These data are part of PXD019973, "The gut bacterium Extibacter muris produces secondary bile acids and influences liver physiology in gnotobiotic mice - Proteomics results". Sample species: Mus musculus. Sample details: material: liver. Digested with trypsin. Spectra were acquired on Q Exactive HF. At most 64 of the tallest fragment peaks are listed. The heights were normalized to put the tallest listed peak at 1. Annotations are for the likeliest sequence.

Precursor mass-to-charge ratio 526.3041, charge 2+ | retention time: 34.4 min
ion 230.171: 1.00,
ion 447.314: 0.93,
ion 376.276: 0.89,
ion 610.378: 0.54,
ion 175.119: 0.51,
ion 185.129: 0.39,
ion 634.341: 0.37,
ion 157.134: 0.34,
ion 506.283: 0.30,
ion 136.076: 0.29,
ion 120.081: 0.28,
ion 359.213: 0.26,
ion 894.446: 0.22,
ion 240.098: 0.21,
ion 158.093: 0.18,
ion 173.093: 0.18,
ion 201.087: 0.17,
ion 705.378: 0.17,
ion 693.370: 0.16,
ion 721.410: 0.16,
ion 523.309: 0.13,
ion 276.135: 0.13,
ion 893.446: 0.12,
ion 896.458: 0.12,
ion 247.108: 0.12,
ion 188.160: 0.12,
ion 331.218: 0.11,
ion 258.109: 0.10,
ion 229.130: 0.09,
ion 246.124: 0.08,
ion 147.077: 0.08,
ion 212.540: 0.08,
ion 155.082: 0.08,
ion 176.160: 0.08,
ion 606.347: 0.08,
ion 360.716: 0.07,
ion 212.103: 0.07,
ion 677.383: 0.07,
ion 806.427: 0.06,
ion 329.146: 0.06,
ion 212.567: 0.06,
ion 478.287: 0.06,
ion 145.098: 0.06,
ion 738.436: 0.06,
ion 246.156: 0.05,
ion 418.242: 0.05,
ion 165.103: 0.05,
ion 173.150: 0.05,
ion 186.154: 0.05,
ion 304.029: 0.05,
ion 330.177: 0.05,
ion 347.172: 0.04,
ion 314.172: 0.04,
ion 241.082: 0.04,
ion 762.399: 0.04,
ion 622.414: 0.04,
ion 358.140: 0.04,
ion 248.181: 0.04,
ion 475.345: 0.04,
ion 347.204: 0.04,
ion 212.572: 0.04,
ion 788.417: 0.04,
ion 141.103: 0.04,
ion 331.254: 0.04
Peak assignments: 376.276 y1, 447.314 y2, 610.378 y3, 738.436 y4, 185.129 b2, 314.172 b3, 721.410 y4-NH3, 157.134 a2, 329.146 internal AEQ, 136.076 immonium Y, 230.171 cleaved tag
Suggested sequence: LAEQYAK(tmt) [98%]
Modifications: a TMT 6/10/11-plex tag on K7
Theoretical neutral mass: 1050.5913 Da
Precursor mass error: +2.3 ppm
Explained intensity: 45%
Bonds covered: 5 of 6
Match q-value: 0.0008
From protein: Ornithine transcarbamylase, mitochondrial (Otc, P11725)
Organism: Mus musculus